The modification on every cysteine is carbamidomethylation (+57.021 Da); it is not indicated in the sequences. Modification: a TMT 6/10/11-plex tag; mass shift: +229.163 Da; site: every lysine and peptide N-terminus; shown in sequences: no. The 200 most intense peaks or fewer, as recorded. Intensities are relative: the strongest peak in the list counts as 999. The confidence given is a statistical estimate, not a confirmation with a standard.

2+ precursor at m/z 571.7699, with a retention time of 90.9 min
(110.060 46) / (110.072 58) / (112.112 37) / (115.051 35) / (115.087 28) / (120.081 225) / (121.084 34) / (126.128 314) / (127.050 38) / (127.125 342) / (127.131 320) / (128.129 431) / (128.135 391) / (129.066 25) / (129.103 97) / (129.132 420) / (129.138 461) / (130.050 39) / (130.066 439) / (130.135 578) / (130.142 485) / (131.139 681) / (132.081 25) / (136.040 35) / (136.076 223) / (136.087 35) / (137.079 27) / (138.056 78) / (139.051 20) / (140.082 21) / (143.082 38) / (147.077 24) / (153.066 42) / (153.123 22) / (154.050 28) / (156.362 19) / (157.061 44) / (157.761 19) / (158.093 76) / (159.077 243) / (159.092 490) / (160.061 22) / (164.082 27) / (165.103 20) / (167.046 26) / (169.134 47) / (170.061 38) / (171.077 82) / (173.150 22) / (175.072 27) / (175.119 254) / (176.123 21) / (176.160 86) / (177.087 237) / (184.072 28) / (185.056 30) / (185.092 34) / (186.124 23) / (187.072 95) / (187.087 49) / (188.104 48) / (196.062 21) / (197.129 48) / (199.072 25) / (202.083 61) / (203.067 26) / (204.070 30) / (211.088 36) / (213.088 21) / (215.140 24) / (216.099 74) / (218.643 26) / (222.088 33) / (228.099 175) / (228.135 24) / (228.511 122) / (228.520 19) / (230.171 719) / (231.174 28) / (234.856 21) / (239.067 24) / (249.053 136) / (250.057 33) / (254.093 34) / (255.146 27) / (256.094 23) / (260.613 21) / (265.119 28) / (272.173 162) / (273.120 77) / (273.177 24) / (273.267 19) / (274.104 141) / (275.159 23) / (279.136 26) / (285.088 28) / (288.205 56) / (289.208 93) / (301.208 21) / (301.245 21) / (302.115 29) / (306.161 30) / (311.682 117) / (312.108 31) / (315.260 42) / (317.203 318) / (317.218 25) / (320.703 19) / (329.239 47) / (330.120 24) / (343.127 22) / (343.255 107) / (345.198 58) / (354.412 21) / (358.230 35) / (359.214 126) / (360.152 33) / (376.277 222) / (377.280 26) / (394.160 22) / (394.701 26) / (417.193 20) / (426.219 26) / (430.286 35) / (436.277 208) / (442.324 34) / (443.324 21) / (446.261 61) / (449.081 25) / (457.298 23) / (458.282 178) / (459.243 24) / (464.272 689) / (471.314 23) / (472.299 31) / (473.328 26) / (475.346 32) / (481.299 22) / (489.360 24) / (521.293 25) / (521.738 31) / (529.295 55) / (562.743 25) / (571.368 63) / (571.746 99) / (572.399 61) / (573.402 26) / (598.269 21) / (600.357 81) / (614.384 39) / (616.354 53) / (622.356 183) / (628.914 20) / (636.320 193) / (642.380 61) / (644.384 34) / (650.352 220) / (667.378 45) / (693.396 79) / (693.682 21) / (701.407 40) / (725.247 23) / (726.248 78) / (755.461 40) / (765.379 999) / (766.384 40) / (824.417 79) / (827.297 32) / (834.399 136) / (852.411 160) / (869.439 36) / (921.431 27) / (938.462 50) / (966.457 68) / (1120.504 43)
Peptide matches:
#1 SFWDSNTG (confidence 98%)
Chemical formula: C48[13C]4H72N11[15N]O17
Theoretical neutral mass: 1141.5243 Da
Mass error: +0.8 ppm
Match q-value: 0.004
Protein: Protein RFS1 (RFS1, P38234)
Taxon: Saccharomyces cerevisiae
Precursor neutral mass: 1141.525 Da
Peptide ends: one end was not made by the enzyme
Order not shown by the fragments: T7-G8
Explained peaks: 120.08: F immonium, 121.08: F immonium isotope, 126.13: reporter, 127.13: reporter, 127.13: reporter, 128.13: reporter, 128.14: reporter, 129.13: reporter, 129.14: reporter, 130.14: reporter, 130.14: reporter, 131.14: reporter, 159.08: y2-H2O, 159.09: W immonium, 175.07: internal DS-CO, 177.09: y2, 184.07: internal SN-H2O, 185.06: internal DS-H2O, 188.10: internal NT-CO, 202.08: internal SN, 203.07: internal DS, 216.10: internal NT, 230.17: tag ion, 231.17: tag ion isotope, 273.12: y3-H2O, 274.10: y3-NH3, 289.21: a1, 302.12: internal WD, 317.20: b1, 360.15: y4-H2O, 436.28: a2, 446.26: b2-H2O, 464.27: b2, 622.36: a3, 650.35: b3, 765.38: b4, 766.38: b4 isotope, 824.42: a5, 834.40: b5-H2O, 852.41: b5, 938.46: a6, 966.46: b6

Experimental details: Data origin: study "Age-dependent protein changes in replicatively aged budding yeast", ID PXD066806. Taxonomy: Saccharomyces cerevisiae. Conditions of this sample: strain: BY4743 (diploid); material: isolated nuclei. The digestion used trypsin. The experiment used Q Exactive as its mass spectrometer.